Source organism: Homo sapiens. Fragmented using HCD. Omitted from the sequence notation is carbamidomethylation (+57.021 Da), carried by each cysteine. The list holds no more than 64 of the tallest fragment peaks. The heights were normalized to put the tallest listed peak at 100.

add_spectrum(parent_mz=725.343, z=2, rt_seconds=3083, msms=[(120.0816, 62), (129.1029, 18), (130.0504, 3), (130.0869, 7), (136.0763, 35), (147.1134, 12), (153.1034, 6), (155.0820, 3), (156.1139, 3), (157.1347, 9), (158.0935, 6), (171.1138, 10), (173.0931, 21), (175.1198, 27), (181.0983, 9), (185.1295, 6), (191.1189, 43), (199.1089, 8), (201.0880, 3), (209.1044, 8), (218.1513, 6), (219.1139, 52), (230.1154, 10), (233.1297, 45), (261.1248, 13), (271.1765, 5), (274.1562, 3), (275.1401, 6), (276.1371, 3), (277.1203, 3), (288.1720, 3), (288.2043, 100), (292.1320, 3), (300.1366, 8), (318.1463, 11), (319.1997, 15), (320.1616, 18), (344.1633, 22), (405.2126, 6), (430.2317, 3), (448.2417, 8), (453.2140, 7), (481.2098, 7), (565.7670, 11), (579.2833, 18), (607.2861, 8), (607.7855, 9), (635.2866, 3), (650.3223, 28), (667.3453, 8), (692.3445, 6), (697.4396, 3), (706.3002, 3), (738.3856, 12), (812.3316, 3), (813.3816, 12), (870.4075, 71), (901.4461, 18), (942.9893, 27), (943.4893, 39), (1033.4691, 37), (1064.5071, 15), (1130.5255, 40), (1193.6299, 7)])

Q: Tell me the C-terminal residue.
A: K, lysine.

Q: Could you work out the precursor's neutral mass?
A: 1448.671 Da. Working: subtract the proton mass 1.00728 from the m/z, then multiply by 2.

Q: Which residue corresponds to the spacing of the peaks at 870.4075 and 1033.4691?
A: That is a gap of 163.0616, so it matches tyrosine (Y) (residue mass 163.0633).

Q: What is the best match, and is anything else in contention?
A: FATPYGYAMETAK
How sure: 0.99

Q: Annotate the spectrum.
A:
870.4075 → y8
120.0816 → imm(F)
219.1139 → b2
233.1297 → internal-PY-CO
191.1189 → a2
1130.5255 → y10
1033.4691 → y9
136.0763 → imm(Y)
650.3223 → y6
173.0931 → internal-AT
320.1616 → b3
579.2833 → y5
129.1029 → y1-H2O
319.1997 → y3
261.1248 → internal-PY
147.1134 → y1
813.3816 → y7
318.1463 → internal-PYG
565.7670 → y10²⁺
171.1138 → internal-TP-CO
181.0983 → internal-TP-H2O
607.7855 → y11-H2O²⁺ M+1
607.2861 → y11-H2O²⁺
199.1089 → internal-TP
448.2417 → y4
130.0869 → y1-NH3
481.2098 → internal-PYGY
218.1513 → y2
292.1320 → internal-GYA
155.0820 → internal-AT-H2O
430.2317 → y4-H2O

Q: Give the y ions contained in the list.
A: y1, y2, y3, y4, y5, y6, y7, y8, y9 and y10.

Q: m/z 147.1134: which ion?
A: Ion: y1. m/z: 147.1134. Corresponds to the last residue (K), charge 1+.